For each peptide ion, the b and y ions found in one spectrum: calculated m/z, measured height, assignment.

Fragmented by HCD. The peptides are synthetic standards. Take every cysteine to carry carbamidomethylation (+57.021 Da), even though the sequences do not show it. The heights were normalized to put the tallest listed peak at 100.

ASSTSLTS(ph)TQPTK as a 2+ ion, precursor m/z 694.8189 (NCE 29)
147.113|17% y1+
159.076|26% b2+
246.108|6% b3+
248.160|10% y2+
345.213|100% y3+
347.156|7% b4+
434.188|7% b5+
473.272|7% y4+
478.228|7% y8++
521.744|5% y9++
547.272|7% b6+
572.268|7% y10++
574.320|16% y5+
615.784|4% y11++
648.320|3% b7+
659.300|5% y12++
741.318|36% y6+
842.366|43% y7+
955.450|35% y8+
1042.482|58% y9+
1143.529|16% y10+
1230.561|13% y11+

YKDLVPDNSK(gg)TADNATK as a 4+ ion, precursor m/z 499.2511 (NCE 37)
147.113|55% y1+
248.160|54% y2+
292.166|22% b2+
319.198|25% y3+
407.193|46% b3+
416.216|7% b7++
433.241|43% y4+
481.749|6% y8++
520.277|67% b4+
525.265|10% y9++
548.267|51% y5+
582.286|6% y10++
619.305|67% y6+
688.326|41% y12++
720.352|100% y7+
962.490|12% y8+
1049.522|15% y9+
1163.565|7% y10+
1278.592|4% y11+

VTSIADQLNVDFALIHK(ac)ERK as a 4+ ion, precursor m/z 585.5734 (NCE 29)
201.123|33% b2+
288.155|1% b3+
303.214|4% y2+
370.214|3% y5++
395.236|1% y9+++
401.239|5% b4+
426.756|4% y6++
432.257|3% y3+
472.277|7% b5+
483.298|8% y7++
518.817|16% y8++
587.304|9% b6+
592.351|47% y9++
602.362|9% y4+
649.864|95% y10++
699.399|60% y11++
715.362|18% b7+
739.421|27% y5+
747.406|3% y19+++
756.420|100% y12++
812.962|30% y13++
828.446|5% b8+
852.505|13% y6+
869.462|1% b16++
876.991|5% y14++
934.505|10% y15++
942.489|4% b9+
965.589|8% y7+
970.023|29% y16++
1036.626|5% y8+
1183.695|3% y9+
1298.722|4% y10+

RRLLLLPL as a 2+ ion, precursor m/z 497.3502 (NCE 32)
229.155|100% y2+
326.734|19% b5++
383.277|44% b6++
431.803|19% b7++
652.462|12% b5+
765.546|25% b6+

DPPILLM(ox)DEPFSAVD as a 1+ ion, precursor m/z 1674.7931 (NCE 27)
310.140|6% b3+
423.224|9% b4+
536.308|25% b5+
635.304|31% y6+
649.392|35% b6+
796.427|27% b7+
911.454|16% b8+
1040.497|100% b9+
1139.493|10% y10+
1252.577|5% y11+
1284.618|10% b11+
1371.650|11% b12+
1442.687|13% b13+
1462.713|4% y13+
1541.756|13% b14+
1559.766|7% y14+

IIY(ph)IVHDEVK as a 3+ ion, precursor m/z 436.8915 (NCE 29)
147.113|58% y1+
227.175|9% b2+
246.181|40% y2+
363.693|7% y6++
375.224|7% y3+
470.205|28% b3+
490.251|26% y4+
541.750|100% y8++
598.292|67% y9++
627.310|44% y5+
726.378|44% y6+
839.462|25% y7+

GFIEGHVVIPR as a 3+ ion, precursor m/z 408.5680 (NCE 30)
175.119|10% y1+
205.097|23% b2+
272.172|35% y2+
360.729|50% y6++
385.256|32% y3+
389.240|50% y7++
453.761|64% y8++
484.324|100% y4+
510.303|66% y9++
583.393|85% y5+
720.452|9% y6+
777.473|29% y7+
906.516|12% y8+

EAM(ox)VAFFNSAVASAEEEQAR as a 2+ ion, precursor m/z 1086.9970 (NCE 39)
175.119|55% y1+
201.087|19% b2+
246.156|7% y2+
348.122|100% b3+
374.215|41% y3+
447.191|16% b4+
503.257|31% y4+
518.228|21% b5+
632.300|40% y5+
761.342|7% y6+
832.380|29% y7+
919.412|48% y8+
990.449|79% y9+
1089.517|41% y10+
1160.554|34% y11+
1247.586|47% y12+
1361.629|59% y13+
1508.698|64% y14+
1655.766|36% y15+
1726.803|19% y16+

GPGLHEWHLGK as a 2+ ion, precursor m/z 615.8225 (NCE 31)
147.113|40% y1+
155.081|26% b2+
204.134|100% y2+
212.103|49% b3+
317.218|58% y3+
325.187|16% b4+
453.733|36% y7++
457.717|64% b8++
462.246|29% b5+
510.275|15% y8++
514.259|25% b9++
538.785|17% y9++
542.770|34% b10++
587.312|38% y10++
591.289|25% b6+
640.357|33% y5+
769.399|38% y6+
777.368|22% b7+
906.458|79% y7+
914.427|58% b8+
1019.542|8% y8+
1027.511|49% b9+
1076.564|23% y9+
1084.532|9% b10+

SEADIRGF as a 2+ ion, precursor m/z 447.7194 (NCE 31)
217.082|44% b2+
288.119|4% b3+
379.209|14% y3+
492.293|100% y4+
607.320|31% y5+
678.357|89% y6+
807.400|6% y7+

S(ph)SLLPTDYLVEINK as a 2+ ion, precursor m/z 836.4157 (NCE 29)
255.038|2% b2+
261.156|4% y2+
368.122|71% b3+
374.240|3% y3+
481.206|4% b4+
503.282|7% y4+
596.316|21% y10++
602.351|4% y5+
652.858|14% y11++
715.435|2% y6+
878.498|4% y7+
993.525|3% y8+
1094.573|3% y9+
1191.626|100% y10+
1304.710|15% y11+